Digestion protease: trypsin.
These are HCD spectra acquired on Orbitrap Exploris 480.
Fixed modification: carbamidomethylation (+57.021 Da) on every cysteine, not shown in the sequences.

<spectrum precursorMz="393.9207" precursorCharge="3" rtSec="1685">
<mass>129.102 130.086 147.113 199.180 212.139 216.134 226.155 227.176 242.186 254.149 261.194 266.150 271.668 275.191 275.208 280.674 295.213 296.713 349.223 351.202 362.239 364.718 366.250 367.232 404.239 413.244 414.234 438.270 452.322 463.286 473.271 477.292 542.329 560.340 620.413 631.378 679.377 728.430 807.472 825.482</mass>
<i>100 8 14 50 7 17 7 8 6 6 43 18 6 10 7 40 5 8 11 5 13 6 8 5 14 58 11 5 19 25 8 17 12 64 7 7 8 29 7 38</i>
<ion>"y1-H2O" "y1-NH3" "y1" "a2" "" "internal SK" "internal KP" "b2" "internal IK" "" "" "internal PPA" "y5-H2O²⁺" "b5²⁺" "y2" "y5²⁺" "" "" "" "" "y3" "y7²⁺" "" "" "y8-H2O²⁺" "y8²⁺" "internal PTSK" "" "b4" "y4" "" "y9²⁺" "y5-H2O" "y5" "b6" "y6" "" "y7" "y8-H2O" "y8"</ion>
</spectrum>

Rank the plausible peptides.
LIKPPAPTSKK
Certainty: high, 99%

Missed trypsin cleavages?
The enzyme failed to cut after K10, giving a count of 1.

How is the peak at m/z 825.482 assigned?
The peak at m/z 825.482 comes from y8, that is, the last 8 residues (PPAPTSKK), charge 1+.

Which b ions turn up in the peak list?
b2, b4, b5 and b6.

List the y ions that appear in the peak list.
y1, y2, y3, y4, y5, y6, y7, y8 and y9.